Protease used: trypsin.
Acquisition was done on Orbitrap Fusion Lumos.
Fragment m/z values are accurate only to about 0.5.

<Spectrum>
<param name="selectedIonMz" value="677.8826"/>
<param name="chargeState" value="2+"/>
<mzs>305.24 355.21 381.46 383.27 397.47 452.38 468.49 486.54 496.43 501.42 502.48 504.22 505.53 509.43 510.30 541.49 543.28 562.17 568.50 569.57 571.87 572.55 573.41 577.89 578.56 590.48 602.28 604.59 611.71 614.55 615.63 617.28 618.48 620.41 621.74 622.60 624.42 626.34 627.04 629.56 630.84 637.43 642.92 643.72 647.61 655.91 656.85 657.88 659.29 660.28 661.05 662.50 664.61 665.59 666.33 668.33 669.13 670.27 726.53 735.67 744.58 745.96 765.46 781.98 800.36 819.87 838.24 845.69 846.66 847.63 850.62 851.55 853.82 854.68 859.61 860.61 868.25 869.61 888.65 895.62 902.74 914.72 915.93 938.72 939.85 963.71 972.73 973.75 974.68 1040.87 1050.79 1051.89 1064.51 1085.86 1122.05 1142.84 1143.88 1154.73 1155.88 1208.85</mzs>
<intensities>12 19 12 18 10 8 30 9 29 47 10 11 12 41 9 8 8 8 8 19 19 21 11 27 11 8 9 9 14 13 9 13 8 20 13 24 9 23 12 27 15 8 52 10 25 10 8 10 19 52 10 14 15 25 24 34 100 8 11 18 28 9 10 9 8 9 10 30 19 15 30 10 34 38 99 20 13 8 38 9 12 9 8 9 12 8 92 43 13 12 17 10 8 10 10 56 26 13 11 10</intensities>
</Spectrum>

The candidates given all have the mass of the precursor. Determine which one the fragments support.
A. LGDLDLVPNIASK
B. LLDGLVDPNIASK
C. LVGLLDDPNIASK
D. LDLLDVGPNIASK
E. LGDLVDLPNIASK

It's C: LVGLLDDPNIASK. Count of matched b and y ions: 8 for A, 9 for B, 18 for C, 8 for D and 7 for E.

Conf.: secure
Marked peaks:
305.24 → y3
468.49 → a5
496.43 → b5
543.28 → y10(2+)
629.56 → y6
669.13 → p-H2O(2+)
726.53 → b7
744.58 → y7
859.61 → y8
860.61 → y8 isotope
972.73 → y9
973.75 → y9 isotope
1050.79 → b10
1051.89 → b10 isotope
1085.86 → y10
1142.84 → y11
1143.88 → y11 isotope
1208.85 → b12